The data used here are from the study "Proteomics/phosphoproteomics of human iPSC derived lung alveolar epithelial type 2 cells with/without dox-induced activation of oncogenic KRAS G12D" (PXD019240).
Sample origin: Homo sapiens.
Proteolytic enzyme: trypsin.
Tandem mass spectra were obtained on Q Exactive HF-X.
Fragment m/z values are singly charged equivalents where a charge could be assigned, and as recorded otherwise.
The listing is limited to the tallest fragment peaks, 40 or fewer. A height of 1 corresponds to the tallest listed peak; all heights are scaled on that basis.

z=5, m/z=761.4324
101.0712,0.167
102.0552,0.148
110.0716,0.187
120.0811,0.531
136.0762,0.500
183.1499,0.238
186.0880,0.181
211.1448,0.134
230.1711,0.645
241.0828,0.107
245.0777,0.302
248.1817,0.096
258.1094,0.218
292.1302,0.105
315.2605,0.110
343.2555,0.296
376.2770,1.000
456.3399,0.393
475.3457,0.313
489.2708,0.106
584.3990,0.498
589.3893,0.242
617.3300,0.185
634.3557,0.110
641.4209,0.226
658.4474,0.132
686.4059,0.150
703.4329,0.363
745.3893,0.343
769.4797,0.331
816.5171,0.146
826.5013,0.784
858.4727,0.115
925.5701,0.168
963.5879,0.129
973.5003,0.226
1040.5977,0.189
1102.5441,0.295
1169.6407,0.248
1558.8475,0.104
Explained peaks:
376.2770: y1 +K[+229.1629]
475.3457: y2 +V
589.3893: y3 +N
703.4329: y4 +N
816.5171: y5 +L
963.5879: y6 +F
343.2555: b1 +[+229.1629]-I
456.3399: b2 +I
584.3990: b3 +Q
641.4209: b4 +G
769.4797: b5 +Q
826.5013: b6 +G
925.5701: b7 +V
1040.5977: b8 +D
1169.6407: b9 +E
686.4059: y4-NH3
315.2605: a1
183.1499: internal PL-CO
186.0880: internal QG
211.1448: internal PL
245.0777: internal DE
101.0712: immonium Q
102.0552: immonium E
120.0811: immonium F
230.1711: cleaved tag
Ranked matches:
* [+229.1629]-IIQGQGVDEPLSETGFK[+229.1629]QAAAAGIFLNNVK[+229.1629] [0.99]
Modifications: a TMT 6/10/11-plex tag on the N-terminus, a TMT 6/10/11-plex tag on K17 and a TMT 6/10/11-plex tag on K30
Theoretical neutral mass: 3802.1238 Da
Error: +0.5 ppm
Share of listed intensity explained: 74%
Backbone bonds with an ion: 15 of 29
Source protein: Fructose-2,6-bisphosphatase TIGAR (TIGAR, Q9NQ88)
Location: 21-50
Precursor neutral mass: 3802.126 Da
Residues the ladder does not order: P10-I24